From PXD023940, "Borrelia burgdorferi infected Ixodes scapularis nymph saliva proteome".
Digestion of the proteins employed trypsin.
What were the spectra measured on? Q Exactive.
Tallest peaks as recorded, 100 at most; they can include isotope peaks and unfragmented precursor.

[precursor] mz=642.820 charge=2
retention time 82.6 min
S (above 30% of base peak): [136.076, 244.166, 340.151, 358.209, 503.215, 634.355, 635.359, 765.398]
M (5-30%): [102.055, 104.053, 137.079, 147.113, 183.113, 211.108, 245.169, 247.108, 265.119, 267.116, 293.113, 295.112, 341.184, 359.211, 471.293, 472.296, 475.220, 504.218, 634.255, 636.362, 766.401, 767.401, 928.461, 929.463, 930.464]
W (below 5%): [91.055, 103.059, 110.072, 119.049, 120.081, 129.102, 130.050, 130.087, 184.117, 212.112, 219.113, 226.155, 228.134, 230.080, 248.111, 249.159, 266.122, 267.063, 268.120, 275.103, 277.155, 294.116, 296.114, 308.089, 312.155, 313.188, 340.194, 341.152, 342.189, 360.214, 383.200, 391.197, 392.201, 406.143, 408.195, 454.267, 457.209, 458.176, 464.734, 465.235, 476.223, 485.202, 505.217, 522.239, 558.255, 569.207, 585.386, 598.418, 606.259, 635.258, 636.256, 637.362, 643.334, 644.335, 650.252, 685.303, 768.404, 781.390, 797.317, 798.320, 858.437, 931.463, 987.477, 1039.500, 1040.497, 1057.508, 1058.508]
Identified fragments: y1 at 147.113, y2 at 244.166, y3 at 358.209, y4 at 471.293, y5 at 634.355, y6 at 765.398, y6 2+ at 383.200, y7 at 928.461, y7 2+ at 464.734, y8 at 1057.508, b2 at 228.134, y1-H2O at 129.102, y1-NH3 at 130.087, y2-H2O at 226.155, y3-NH3 at 341.184, y4-NH3 at 454.267, y8-H2O at 1039.500, b2-NH3 at 211.108, b3-NH3 at 340.151, b4-NH3 at 503.215, b5-NH3 at 634.255, b6-NH3 at 797.317, internal YI-CO at 249.159, internal EY-CO at 265.119, internal YM-CO at 267.116, internal EY-H2O at 275.103, internal YI at 277.155, internal EY at 293.113, internal YM at 295.112, internal YIN at 391.197, internal MYI at 408.195, internal YMY at 458.176, internal MYIN at 522.239, imm E at 102.055, imm M at 104.053, imm Y at 136.076, imm E isotope at 103.059, imm Y isotope at 137.079, b2-NH3 isotope at 212.112, y2 isotope at 245.169, internal EY-CO isotope at 266.122, internal YM-CO isotope at 268.120, internal EY isotope at 294.116, internal YM isotope at 296.114, b3-NH3 isotope at 341.152, y3-NH3 isotope at 342.189, y3 isotope at 359.211, y3 2nd isotope at 360.214, internal YIN isotope at 392.201, y7 2+ isotope at 465.235, y4 isotope at 472.296, b4-NH3 isotope at 504.218, b4-NH3 2nd isotope at 505.217, b5-NH3 isotope at 635.258, y5 isotope at 635.359, b5-NH3 2nd isotope at 636.256, y5 2nd isotope at 636.362, y5 3rd isotope at 637.362, y6 isotope at 766.401, y6 2nd isotope at 767.401, y6 3rd isotope at 768.404, b6-NH3 isotope at 798.320, y7 isotope at 929.463, y7 2nd isotope at 930.464, y7 3rd isotope at 931.463, y8-H2O isotope at 1040.497, y8 isotope at 1058.508
Proposed peptides:
1. QVEYMYINPK 0.99
Molecular formula: C59H89N13O17S | Precursor neutral mass: 1283.625 Da | Residues whose order the peaks leave open: Q1-V2